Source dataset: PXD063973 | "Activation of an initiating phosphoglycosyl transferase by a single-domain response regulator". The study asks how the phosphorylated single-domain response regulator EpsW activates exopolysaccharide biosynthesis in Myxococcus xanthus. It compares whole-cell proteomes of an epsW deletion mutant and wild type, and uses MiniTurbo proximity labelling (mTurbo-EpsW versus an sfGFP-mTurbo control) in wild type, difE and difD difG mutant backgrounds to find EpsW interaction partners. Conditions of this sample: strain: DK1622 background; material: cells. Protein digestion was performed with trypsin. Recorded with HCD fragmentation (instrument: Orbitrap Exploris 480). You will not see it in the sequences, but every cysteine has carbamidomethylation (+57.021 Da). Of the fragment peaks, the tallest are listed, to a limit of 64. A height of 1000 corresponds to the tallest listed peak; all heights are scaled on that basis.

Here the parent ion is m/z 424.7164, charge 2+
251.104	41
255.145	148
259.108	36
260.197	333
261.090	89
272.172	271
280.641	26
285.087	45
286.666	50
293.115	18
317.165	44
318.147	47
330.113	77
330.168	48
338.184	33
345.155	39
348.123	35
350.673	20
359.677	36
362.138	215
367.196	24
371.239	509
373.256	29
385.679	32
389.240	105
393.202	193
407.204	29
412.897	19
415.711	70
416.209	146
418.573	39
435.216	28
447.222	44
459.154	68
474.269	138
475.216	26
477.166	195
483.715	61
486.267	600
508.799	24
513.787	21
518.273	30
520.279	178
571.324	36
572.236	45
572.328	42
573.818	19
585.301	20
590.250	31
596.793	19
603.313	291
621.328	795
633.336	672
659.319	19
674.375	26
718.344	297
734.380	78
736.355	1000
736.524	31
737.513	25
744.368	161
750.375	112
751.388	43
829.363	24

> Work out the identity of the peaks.
255.145: y2-NH3 | 272.172: y2 | 345.155: b3-H2O | 371.239: y3 | 415.711: precursor-H2O++ | 486.267: y4 | 633.336: y5 | 734.380: y6

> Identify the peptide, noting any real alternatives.
NTFDVPR (99%)

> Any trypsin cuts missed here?
Missed cleavages: none.

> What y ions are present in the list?
y2, y3, y4, y5 and y6.

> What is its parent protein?
Trigger factor (tig, Q1DAT1), residues 299 to 305.